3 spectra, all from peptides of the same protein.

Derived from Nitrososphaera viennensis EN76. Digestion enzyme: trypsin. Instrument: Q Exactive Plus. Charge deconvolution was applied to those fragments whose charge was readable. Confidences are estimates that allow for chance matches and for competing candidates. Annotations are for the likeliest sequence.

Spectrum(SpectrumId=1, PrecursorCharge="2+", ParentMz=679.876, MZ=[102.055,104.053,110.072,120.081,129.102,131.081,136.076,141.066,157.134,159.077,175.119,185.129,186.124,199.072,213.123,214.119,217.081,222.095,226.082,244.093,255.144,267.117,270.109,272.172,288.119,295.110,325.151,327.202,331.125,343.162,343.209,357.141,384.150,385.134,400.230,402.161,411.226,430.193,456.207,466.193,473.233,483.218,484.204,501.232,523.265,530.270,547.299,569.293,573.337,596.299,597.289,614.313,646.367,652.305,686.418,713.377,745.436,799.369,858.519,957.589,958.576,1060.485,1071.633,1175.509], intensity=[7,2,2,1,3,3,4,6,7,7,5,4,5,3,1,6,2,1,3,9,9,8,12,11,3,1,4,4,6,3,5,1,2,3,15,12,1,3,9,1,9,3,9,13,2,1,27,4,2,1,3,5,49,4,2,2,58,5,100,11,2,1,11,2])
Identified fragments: y1 +R at 175.119, y2 +P at 272.172, y3 +A at 343.209, y4 +G at 400.230, y5 +F at 547.299, y6 +V at 646.367, y7 +V at 745.436, y8 +L at 858.519, y9 +V at 957.589, y10 +N at 1071.633, b2 +AS at 159.077, b3 +E at 288.119, b4 +N at 402.161, b5 +V at 501.232, b6 +L at 614.313, b7 +V at 713.377, y2-NH3 at 255.144, y5-NH3 at 530.270, b2-H2O at 141.066, b3-H2O at 270.109, b4-H2O at 384.150, b4-NH3 at 385.134, b5-H2O at 483.218, b5-NH3 at 484.204, b6-H2O at 596.299, b6-NH3 at 597.289, a2 at 131.081, a5 at 473.233, internal NV-CO at 186.124, internal SE-H2O at 199.072, internal NV at 214.119, internal SE at 217.081, internal EN-H2O at 226.082, internal EN at 244.093, internal ENV-H2O at 325.151, internal NVL at 327.202, internal SEN at 331.125, internal ENV at 343.162, internal SENV at 430.193, imm E at 102.055, imm F at 120.081
Match: ASENVLVVFGAPR
Chance of being right: 99%

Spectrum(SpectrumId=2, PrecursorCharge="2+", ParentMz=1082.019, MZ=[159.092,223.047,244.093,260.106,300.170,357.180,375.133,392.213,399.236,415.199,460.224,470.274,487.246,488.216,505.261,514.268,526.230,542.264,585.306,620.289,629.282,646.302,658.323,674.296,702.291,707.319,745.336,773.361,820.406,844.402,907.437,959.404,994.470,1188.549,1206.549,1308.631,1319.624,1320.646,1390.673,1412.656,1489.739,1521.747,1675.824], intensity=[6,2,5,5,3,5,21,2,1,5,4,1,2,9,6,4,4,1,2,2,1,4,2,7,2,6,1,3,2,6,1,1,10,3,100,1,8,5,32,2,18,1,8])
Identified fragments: y4 at 505.261, y5 +D at 620.289, y6 +S at 707.319, y7 +L at 820.406, y8 +S at 907.437, y9 +S at 994.470, y11 +PD at 1206.549, y12 +I at 1319.624, y13 +A at 1390.673, y14 +V at 1489.739, y15 +W at 1675.824, b2 +MQ at 260.106, b3 +D at 375.133, b4 +L at 488.216, b5 +W at 674.296, b6 +V at 773.361, b7 +A at 844.402, y4-H2O at 487.246, a4 at 460.224, a5 at 646.302, internal QD at 244.093, internal LW at 300.170, internal LWV at 399.236, internal DLW at 415.199, internal LWVA at 470.274, internal DLWV at 514.268, imm W at 159.092
Match: MQDLWVAIPDSSLSDEQTK
Chance of being right: 99%

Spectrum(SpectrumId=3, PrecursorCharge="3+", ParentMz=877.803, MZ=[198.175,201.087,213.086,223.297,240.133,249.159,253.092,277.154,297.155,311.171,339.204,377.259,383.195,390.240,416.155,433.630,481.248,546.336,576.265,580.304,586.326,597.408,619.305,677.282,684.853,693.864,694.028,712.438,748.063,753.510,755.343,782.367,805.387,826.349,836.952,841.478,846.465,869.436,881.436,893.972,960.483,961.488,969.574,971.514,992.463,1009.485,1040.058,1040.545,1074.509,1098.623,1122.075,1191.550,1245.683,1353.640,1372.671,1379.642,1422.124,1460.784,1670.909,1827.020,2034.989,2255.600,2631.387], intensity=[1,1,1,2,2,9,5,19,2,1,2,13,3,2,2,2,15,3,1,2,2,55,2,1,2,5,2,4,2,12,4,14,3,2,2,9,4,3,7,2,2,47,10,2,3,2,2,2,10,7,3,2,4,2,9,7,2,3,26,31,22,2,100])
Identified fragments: y5 at 597.408, y6 +D at 712.438, y7 +E at 841.478, y8 +K at 969.574, y9 +E at 1098.623, y10 +F at 1245.683, y12 +SQ at 1460.784, y14 +PL at 1670.909, b4 at 546.336, b6 +YH at 846.465, b7 +D at 961.488, b7++ at 481.248, b9++ +PL at 586.326, b11++ +SQ at 693.864, b15++ at 960.483, b16 +D at 2034.989, b8-H2O at 1040.545, b11-H2O++ at 684.853, b16-NH3++ at 1009.485, p at 2631.387, internal DP at 213.086, internal IY-CO at 249.159, internal HD at 253.092, internal IY at 277.154, internal IYI at 390.240, internal YHD at 416.155
Match: RIYIYHDPLSQFEKEDPVLLR
Chance of being right: 99%

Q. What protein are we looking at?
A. RNA-binding protein (NVIE_005130, A0A060HDA2).

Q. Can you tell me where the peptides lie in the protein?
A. MQDLWVAIPDSSLSDEQTK (1-19), RIYIYHDPLSQFEKEDPVLLR (40-60), ASENVLVVFGAPR (215-227).

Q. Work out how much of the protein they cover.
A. 19%, that is 53 of 279 residues.